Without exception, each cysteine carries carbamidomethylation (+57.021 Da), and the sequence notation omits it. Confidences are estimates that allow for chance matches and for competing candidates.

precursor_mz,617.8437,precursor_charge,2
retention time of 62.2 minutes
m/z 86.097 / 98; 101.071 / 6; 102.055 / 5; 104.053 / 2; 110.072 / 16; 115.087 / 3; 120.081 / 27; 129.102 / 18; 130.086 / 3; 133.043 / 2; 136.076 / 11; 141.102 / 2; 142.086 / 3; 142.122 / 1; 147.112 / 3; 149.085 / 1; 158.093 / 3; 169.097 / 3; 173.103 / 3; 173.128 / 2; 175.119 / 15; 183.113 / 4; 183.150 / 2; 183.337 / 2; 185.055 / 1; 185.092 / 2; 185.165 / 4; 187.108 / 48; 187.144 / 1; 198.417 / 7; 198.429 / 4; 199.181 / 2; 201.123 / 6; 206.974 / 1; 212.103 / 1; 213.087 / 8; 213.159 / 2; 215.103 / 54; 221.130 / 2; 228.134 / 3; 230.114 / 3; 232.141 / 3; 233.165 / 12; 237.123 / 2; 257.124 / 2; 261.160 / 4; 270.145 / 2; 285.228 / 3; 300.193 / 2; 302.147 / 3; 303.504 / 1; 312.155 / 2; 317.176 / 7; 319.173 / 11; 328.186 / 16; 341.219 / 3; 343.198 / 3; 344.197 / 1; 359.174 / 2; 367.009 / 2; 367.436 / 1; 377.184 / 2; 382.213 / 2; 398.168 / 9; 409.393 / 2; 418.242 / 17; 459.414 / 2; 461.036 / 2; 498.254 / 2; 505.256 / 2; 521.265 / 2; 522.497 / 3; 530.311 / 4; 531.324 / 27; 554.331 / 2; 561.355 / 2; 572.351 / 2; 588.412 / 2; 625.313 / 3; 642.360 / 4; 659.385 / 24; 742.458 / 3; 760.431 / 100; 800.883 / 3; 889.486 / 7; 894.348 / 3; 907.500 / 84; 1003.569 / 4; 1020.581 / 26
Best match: DVLFTQIVSGR
Confidence: firm
Precursor error: +0.9 ppm
Measured neutral mass: 1233.673 Da
What each peak is: 175.119 is y1 | 232.141 is y2 | 319.173 is y3 | 418.242 is y4 | 531.324 is y5 | 659.385 is y6 | 760.431 is y7 | 907.500 is y8 | 1020.581 is y9 | 215.103 is b2 | 328.186 is b3 | 158.093 is y1-NH3 | 302.147 is y3-NH3 | 642.360 is y6-NH3 | 889.486 is y8-H2O | 187.108 is a2 | 300.193 is a3 | 185.165 is VL-CO internal | 212.103 is TQ-H2O internal | 213.159 is VL internal | 230.114 is TQ internal | 233.165 is LF-CO internal | 261.160 is LF internal | 341.219 is QIV internal | 343.198 is TQI internal | 359.174 is FTQ-H2O internal | 377.184 is FTQ internal | 86.097 is Imm-L/I | 101.071 is Imm-Q | 120.081 is Imm-F

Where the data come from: Organism of origin: Schistosoma mansoni. Recorded for this sample: material: esophageal fragment; time: adult, 45 days after mouse infection. Proteolysis: trypsin.